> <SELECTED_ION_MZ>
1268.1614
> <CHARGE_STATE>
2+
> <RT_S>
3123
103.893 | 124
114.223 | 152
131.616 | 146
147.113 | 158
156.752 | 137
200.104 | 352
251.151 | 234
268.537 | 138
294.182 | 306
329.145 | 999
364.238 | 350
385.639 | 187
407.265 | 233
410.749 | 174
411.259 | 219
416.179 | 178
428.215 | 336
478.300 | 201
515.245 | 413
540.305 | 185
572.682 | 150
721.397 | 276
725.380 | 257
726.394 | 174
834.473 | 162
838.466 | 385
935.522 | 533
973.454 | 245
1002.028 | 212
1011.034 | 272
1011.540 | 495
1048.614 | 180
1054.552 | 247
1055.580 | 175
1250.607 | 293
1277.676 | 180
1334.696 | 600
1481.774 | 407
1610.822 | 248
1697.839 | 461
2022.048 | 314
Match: AQEVSPLLSEFGNDITLNEALFK
ID confidence: 0.99
Not ruled out: n/a
Elemental formula: C114H179N27O38; Theoretical neutral mass: 2534.2904 Da; Explained intensity: 72%; Protein's organism: Cellulophaga lytica; Measured neutral mass: 2534.308 Da
Peak identities: 147.11 [y1], 294.18 [y2], 407.27 [y3], 478.30 [y4], 721.40 [y6], 834.47 [y7], 935.52 [y8], 1048.61 [y9], 1277.68 [y11], 1334.70 [y12], 1481.77 [y13], 1610.82 [y14], 1697.84 [y15], 1011.03 [y18 2+], 200.10 [b2], 329.15 [b3], 428.22 [b4], 515.25 [b5], 725.38 [b7], 838.47 [b8], 1054.55 [b10], 1002.03 [y18-H2O 2+], 411.26 [internal SPLL], 540.31 [internal PLLSE], 1011.54 [y18 2+ M+1]

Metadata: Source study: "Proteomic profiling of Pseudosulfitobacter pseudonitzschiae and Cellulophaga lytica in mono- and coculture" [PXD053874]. Species listed for the study: Cellulophaga lytica and Pseudosulfitobacter pseudonitzschiae. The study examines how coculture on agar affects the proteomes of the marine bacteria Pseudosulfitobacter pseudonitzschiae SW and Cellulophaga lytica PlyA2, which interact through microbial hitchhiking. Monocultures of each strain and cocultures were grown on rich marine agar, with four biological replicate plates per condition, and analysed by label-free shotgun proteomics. Conditions of this sample: material: cells from agar colonies; medium: RMAR agar (1.2% agar). Cleaved with trypsin. Measured on Orbitrap Exploris 480 (HCD).